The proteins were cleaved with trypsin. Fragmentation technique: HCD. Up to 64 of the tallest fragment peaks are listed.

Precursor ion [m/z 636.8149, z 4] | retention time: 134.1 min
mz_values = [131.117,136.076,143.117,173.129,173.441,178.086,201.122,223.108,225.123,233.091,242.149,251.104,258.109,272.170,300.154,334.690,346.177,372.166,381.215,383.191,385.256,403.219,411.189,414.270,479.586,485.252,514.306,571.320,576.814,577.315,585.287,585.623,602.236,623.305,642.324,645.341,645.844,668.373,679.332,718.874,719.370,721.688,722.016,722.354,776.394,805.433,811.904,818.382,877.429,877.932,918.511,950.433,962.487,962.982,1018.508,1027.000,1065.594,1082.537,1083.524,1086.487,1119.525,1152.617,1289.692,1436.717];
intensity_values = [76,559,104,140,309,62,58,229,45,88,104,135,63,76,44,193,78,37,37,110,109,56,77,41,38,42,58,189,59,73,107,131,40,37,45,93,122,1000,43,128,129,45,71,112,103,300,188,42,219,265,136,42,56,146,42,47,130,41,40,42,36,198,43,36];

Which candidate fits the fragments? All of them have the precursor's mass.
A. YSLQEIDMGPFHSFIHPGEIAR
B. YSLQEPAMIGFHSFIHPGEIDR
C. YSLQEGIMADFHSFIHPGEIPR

Which one? C, YSLQEGIMADFHSFIHPGEIPR.

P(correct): 0.99
Peak annotations:
136.076 → immonium Y
173.129 → int. SL-CO
201.122 → int. SL
223.108 → a(2)
233.091 → b(2)-H2O
242.149 → int. LQ
251.104 → b(2)
258.109 → int. QE
272.170 → y(2)
300.154 → int. EGI
334.690 → y(6)++
346.177 → b(3)-H2O
372.166 → int. FHS
385.256 → y(3)
403.219 → y(7)++
479.586 → y(12)+++
485.252 → int. HSFI
514.306 → y(4)
571.320 → y(5)
576.814 → y(10)++
577.315 → y(10)++ 13C
585.287 → y(15)+++
585.623 → y(15)+++ 13C
645.341 → y(11)++
645.844 → y(11)++ 13C
668.373 → y(6)
718.874 → y(12)++
719.370 → y(12)++ 13C
776.394 → y(13)++
805.433 → y(7)
811.904 → y(14)++
877.429 → y(15)++
877.932 → y(15)++ 13C
918.511 → y(8)
962.487 → y(17)++
1027.000 → y(18)++
1065.594 → y(9)
1152.617 → y(10)
1289.692 → y(11)